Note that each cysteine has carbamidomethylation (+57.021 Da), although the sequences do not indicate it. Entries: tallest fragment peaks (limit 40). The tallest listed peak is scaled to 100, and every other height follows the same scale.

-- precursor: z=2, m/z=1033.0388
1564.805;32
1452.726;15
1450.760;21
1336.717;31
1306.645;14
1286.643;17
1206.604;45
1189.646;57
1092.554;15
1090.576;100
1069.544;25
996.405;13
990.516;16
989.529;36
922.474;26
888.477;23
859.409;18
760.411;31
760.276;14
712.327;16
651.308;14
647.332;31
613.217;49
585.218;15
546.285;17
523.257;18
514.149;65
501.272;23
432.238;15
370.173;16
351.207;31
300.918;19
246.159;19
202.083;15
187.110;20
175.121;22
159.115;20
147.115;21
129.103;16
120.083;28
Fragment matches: y1 175.12, y2 246.16, y3 432.24, y4 546.29, y5 647.33, y6 760.41, y7 888.48, y8 989.53, y9 1090.58, y10 1189.65, y11 1336.72, y12 1450.76, y13 1564.81, b2 187.11, b5 501.27, b4-H2O 370.17, b7-NH3 712.33, b8-NH3 859.41, a2 159.12, int(SN) 202.08, immonium F 120.08
ID: SVSNLNNFVTTQLTNWAR
Confidence in the match: almost certain
Next best: n/a
Elemental formula: C90H141N27O29; Error: +11.7 ppm; Share of listed intensity explained: 57%; Bond coverage: 14 of 17; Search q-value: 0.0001; From protein: Cyclic-di-AMP phosphodiesterase (RAK27_13895, A0AAW9K1N6); Residues: 207-224; Protein's organism: Carnobacterium maltaromaticum; Stretches of unproven order: S1-V2, S3-L5

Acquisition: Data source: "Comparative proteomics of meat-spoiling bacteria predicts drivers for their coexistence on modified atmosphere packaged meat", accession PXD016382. Conditions of this sample: material: bacterial cells; medium: meat simulation medium; time: exponential growth phase. Protein digestion was performed with trypsin. Which instrument and fragmentation? Q Exactive HF-X and HCD.